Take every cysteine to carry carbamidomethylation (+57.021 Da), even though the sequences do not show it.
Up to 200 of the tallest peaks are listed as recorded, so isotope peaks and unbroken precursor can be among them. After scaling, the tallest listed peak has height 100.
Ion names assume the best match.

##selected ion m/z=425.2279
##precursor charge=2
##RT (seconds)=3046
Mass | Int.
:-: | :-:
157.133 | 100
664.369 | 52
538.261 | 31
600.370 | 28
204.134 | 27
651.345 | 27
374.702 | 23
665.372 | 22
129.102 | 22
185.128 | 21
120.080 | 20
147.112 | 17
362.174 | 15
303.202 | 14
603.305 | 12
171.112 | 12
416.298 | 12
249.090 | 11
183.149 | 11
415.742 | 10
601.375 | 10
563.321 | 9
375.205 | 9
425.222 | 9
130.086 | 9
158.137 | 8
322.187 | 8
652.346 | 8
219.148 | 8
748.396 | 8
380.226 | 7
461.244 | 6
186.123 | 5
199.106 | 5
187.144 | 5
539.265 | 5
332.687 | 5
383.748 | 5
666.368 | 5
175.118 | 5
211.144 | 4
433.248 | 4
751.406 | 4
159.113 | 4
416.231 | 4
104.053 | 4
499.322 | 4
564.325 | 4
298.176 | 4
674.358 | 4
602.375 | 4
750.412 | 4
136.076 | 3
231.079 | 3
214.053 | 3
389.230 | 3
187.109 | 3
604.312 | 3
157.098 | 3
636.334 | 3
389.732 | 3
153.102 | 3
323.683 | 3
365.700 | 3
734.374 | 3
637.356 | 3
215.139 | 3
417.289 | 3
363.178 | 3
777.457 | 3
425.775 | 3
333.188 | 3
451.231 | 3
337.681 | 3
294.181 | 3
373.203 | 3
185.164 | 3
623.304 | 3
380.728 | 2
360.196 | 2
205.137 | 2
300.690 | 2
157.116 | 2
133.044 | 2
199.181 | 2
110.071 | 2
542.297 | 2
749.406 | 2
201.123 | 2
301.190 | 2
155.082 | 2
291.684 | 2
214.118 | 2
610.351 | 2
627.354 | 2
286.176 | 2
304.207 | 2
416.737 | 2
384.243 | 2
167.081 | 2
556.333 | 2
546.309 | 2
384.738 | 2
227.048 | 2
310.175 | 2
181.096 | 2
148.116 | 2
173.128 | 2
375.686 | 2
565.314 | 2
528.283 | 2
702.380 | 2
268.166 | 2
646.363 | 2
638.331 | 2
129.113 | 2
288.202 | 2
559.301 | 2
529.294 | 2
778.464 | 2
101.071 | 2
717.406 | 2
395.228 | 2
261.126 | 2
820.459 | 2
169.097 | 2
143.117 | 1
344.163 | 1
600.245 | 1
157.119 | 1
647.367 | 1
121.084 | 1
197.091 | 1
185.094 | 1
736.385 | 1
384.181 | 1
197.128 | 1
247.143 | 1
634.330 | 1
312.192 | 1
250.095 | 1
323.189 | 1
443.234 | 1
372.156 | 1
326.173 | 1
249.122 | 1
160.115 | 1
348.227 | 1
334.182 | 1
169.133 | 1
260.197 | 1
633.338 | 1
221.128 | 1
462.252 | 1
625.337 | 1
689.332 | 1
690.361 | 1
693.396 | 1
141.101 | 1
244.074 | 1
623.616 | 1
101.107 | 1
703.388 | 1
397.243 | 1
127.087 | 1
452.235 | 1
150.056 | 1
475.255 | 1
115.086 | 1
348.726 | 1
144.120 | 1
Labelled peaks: 175.118 -> y1; 322.187 -> y2; 451.231 -> y3; 538.261 -> y4; 651.345 -> y5; 326.173 -> y5++; 748.396 -> y6; 374.702 -> y6++; 199.106 -> b2; 312.192 -> b3; 633.338 -> y5-H2O; 365.700 -> y6-H2O++; 181.096 -> b2-H2O; 294.181 -> b3-H2O; 171.112 -> a2; 298.176 -> int(PLS); 120.080 -> imm F; 129.113 -> imm R; 121.084 -> imm F isotope; 323.189 -> y2 isotope; 375.205 -> y6++ isotope; 452.235 -> y3 isotope; 539.265 -> y4 isotope; 652.346 -> y5 isotope; 749.406 -> y6 isotope
Shortlist:
  TPLSEFR, 99%
Mods: none
Elemental formula: C38H60N10O12
Backbone bonds with an ion: 6 of 6
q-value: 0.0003
Precursor neutral mass: 848.441 Da
Likely co-fragmented peptide: ALTM(+15.99)LVGK (2+, m/z 424.75): 147.112 -> y1; 185.128 -> b2; 204.134 -> y2; 286.176 -> b3; 303.202 -> y3; 563.321 -> y5; 664.369 -> y6; 702.380 -> b7; 777.457 -> y7

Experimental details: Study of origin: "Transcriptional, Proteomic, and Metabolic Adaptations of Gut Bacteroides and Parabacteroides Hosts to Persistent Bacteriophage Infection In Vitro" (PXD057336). The digesting enzyme was trypsin. Acquisition: HCD on Orbitrap Exploris 480.